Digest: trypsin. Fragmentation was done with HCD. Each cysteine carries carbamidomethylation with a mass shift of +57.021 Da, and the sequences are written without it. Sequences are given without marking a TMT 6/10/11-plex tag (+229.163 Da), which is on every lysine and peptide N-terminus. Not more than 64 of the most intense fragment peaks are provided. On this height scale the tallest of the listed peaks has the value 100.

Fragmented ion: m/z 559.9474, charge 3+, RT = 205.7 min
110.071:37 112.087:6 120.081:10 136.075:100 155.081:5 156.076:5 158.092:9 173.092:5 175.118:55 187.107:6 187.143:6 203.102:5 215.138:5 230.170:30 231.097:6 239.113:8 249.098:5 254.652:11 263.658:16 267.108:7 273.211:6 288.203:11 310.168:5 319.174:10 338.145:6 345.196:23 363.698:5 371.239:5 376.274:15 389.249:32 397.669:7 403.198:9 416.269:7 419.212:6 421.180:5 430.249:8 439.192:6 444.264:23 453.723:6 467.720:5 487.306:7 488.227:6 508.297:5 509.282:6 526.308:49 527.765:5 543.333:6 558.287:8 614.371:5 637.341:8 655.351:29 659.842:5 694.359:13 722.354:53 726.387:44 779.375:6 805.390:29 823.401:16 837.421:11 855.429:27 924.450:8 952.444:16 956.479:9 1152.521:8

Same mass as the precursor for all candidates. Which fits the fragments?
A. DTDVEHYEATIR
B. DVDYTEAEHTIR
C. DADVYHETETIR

B = DVDYTEAEHTIR.

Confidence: confident, 99%
Assigned peaks: {"immonium H": 110.07, "immonium R-NH3": 112.09, "immonium Y": 136.08, "y1-NH3": 158.09, "y1": 175.12, "int TI-CO": 187.14, "int TE-CO": 203.10, "int TI": 215.14, "intact tag": 230.17, "int TE": 231.10, "int HT": 239.11, "int EH-H2O": 249.10, "y4-H2O^2": 254.65, "y4^2": 263.66, "int EH": 267.11, "y2": 288.20, "y5-H2O^2": 319.17, "int AEH": 338.15, "b1": 345.20, "y6^2": 363.70, "y3-H2O": 371.24, "y3": 389.25, "a2": 416.27, "y7-H2O^2": 419.21, "int AEHT": 439.19, "b2": 444.26, "y4-H2O": 508.30, "y4-NH3": 509.28, "y4": 526.31, "y5-H2O": 637.34, "y5": 655.35, "a4": 694.36, "b4": 722.35, "y6": 726.39, "b5-H2O": 805.39, "b5": 823.40, "y7-H2O": 837.42, "y7": 855.43, "a6": 924.45, "b6": 952.44, "y8": 956.48, "b8": 1152.52}